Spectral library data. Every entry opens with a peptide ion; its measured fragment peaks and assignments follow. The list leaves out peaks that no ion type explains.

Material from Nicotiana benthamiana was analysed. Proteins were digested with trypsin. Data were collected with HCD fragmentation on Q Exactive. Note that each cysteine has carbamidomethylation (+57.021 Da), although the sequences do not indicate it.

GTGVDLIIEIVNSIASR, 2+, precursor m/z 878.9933
1442.815 [24] y13
1327.784 [14] y12
1214.702 [41] y11
1101.624 [100] y10
988.540 [60] y9
971.509 [4] y9-NH3
970.540 [4] y9-H2O
859.496 [28] y8
751.435 [7] b8-H2O
746.416 [33] y7
656.359 [14] b7
647.345 [18] y6
638.352 [18] b7-H2O
628.367 [11] a7
543.278 [14] b6
533.306 [8] y5
525.269 [18] b6-H2O
515.287 [6] y5-H2O
446.269 [5] y4
430.194 [8] b5
412.182 [14] b5-H2O
342.204 [4] int. DLI
333.187 [7] y3
315.167 [4] b4
287.171 [12] a4
272.124 [4] int. GVD
262.151 [10] y2
258.145 [3] int. TGV
229.118 [6] int. DL
227.176 [4] int. LI
201.123 [6] int. SI
199.181 [4] int. LI-CO
198.087 [5] b3-H2O
175.119 [10] y1
173.130 [3] int. SI-CO
157.097 [3] int. GV
Assignment confidence: firm

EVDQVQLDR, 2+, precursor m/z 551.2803
972.518 [4] y8
873.441 [100] y7
856.422 [7] y7-NH3
741.388 [19] y6-NH3
630.357 [58] y5
542.277 [19] p-H2O²⁺
531.289 [87] y4
514.263 [11] y4-NH3
513.280 [6] y4-H2O
454.191 [17] b4-H2O
403.230 [36] y3
343.160 [34] int. VDQ
326.134 [31] b3-H2O
290.146 [17] y2
273.119 [4] y2-NH3
229.117 [14] b2
211.108 [24] b2-H2O
201.123 [89] a2
175.119 [54] y1
158.091 [5] y1-NH3
Assignment confidence: firm